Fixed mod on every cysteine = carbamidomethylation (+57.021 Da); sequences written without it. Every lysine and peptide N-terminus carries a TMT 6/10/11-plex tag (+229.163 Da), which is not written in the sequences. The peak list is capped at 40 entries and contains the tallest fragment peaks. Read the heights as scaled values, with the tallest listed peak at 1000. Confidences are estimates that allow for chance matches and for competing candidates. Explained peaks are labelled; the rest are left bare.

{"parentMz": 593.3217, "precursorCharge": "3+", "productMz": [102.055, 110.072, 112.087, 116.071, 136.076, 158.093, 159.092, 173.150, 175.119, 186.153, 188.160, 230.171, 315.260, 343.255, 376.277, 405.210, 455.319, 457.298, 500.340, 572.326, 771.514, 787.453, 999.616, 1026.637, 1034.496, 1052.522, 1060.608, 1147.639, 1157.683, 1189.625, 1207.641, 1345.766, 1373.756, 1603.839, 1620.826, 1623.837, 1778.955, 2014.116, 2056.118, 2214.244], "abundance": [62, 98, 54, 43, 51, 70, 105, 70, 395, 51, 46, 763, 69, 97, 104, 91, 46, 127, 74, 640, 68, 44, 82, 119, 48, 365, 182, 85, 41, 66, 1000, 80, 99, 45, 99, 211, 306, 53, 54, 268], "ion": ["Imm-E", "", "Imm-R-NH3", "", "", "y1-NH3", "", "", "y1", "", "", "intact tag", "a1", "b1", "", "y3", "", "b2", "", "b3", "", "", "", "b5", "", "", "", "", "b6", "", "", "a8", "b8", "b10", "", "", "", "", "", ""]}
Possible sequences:
1. LNDPKMSETER - confident
Mods: only the fixed ones; Share of listed intensity explained: 43%; Backbone bonds with an ion: 7 of 10; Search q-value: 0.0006; Protein's organism: Homo sapiens; Neutral mass: 1776.943 Da; Residues whose order the peaks leave open: P4-K5, S7-E8, T9-E10

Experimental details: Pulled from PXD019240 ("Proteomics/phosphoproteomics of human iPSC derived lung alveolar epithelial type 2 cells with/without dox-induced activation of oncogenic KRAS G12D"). organism=Homo sapiens. For digestion, trypsin was used. For these measurements the instrument was Q Exactive HF-X. The peak lists were processed by MaxQuant, which moves fragments of known charge to their 1+ m/z.